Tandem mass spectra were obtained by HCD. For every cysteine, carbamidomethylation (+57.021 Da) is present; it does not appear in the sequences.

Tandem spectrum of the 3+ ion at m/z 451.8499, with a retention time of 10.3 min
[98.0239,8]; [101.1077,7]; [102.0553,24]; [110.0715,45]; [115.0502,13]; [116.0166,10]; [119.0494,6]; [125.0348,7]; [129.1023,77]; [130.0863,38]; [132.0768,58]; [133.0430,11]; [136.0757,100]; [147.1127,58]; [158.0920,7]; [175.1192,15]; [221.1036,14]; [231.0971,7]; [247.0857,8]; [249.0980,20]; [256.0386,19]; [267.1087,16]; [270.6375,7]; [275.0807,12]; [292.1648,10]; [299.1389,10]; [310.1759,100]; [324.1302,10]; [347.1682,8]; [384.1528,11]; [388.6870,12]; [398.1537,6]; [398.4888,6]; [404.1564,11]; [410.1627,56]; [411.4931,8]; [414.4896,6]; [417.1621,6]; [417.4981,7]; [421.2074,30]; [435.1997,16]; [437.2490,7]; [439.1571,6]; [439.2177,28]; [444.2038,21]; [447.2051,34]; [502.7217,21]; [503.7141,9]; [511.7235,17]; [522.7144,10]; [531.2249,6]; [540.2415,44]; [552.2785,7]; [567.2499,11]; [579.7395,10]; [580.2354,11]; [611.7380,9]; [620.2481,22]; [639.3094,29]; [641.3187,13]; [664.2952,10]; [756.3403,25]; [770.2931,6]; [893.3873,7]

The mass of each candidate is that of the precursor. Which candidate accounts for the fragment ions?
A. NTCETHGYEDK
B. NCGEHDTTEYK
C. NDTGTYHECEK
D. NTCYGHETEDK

NCGEHDTTEYK, option B. Tally of matched b and y ions: 2 for A, 12 for B, 2 for C and 2 for D.

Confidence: high
Peak identities: [(147.11, "y1"), (310.18, "y2"), (439.22, "y3"), (270.64, "y4^2"), (641.32, "y5"), (756.34, "y6"), (893.39, "y7"), (447.21, "y7^2"), (511.72, "y8^2"), (540.24, "y9^2"), (620.25, "y10^2"), (275.08, "b2"), (129.10, "y1-18"), (130.09, "y1-17"), (292.16, "y2-18"), (421.21, "y3-18"), (502.72, "y8-18^2"), (531.22, "y9-18^2"), (611.74, "y10-17^2"), (247.09, "a2"), (231.10, "internal TE"), (249.10, "internal EH-18"), (267.11, "internal EH"), (324.13, "internal GEH"), (439.16, "internal GEHD"), (101.11, "imm K"), (102.06, "imm E"), (110.07, "imm H"), (133.04, "imm C(cam)"), (136.08, "imm Y")]